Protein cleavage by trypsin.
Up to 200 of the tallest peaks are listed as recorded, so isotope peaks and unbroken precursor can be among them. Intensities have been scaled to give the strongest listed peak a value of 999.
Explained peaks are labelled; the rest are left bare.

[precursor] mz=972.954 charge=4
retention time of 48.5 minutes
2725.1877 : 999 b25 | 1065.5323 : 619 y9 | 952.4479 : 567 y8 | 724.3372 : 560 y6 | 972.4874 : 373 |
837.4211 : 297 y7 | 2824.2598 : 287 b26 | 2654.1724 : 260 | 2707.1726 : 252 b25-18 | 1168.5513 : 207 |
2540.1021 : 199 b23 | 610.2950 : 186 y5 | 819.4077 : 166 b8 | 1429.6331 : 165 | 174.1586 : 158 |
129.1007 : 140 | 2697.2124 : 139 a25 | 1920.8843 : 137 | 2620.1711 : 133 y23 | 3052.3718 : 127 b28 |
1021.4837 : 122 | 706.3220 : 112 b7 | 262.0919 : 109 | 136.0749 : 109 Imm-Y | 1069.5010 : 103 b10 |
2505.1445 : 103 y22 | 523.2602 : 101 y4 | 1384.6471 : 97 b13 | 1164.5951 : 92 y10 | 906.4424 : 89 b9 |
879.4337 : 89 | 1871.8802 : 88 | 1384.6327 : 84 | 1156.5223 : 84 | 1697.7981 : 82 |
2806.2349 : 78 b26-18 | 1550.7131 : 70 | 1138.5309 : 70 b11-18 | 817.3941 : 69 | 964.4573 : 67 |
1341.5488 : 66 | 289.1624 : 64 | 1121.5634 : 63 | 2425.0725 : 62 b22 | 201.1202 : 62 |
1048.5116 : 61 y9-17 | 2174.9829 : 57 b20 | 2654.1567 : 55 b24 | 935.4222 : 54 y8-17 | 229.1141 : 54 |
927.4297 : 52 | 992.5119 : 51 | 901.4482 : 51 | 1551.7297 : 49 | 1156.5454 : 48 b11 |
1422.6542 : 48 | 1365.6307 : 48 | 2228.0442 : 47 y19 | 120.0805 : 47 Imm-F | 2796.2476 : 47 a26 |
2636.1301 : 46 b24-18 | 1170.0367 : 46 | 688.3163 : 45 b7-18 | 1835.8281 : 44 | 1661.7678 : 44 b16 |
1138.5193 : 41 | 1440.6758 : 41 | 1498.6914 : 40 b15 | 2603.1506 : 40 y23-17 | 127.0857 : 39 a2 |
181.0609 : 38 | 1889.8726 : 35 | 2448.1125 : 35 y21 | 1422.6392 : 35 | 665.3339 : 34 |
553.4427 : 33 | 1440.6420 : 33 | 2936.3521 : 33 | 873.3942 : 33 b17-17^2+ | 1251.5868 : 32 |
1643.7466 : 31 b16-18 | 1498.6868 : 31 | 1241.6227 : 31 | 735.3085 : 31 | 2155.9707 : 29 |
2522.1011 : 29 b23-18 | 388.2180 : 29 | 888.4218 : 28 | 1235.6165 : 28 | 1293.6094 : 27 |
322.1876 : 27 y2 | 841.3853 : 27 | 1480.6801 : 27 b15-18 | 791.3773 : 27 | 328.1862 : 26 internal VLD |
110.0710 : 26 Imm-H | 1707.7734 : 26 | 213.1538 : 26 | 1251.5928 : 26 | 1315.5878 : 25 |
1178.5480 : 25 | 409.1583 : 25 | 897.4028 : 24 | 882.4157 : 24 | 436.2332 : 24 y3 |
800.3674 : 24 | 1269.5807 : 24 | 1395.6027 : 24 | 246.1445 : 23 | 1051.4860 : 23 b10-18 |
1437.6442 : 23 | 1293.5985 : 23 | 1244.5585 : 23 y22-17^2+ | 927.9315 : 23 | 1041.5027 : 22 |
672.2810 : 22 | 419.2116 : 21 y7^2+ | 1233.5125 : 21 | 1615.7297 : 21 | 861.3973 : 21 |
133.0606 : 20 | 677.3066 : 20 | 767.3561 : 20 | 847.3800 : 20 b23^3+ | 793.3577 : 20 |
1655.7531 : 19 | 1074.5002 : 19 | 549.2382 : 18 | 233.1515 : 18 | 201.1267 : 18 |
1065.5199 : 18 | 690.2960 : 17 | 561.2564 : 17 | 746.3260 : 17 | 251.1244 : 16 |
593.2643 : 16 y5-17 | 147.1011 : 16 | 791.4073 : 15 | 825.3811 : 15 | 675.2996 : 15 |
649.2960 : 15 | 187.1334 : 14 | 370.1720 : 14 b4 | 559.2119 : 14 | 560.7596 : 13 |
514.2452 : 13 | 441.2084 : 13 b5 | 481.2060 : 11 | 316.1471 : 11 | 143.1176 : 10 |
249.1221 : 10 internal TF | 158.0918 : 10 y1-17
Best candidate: GPSQAQHISYSLDGGYTFQHYSDNAVLDINSSNFR
P(correct): 99%
Modifications: none | Chemical formula: C170H246N48O58 | Intensity explained: 59% | Bonds covered: 25 of 34 | Order taken from the database: G1-Q4, Q6-H7, T17-H20, Y21-S22, F34-R35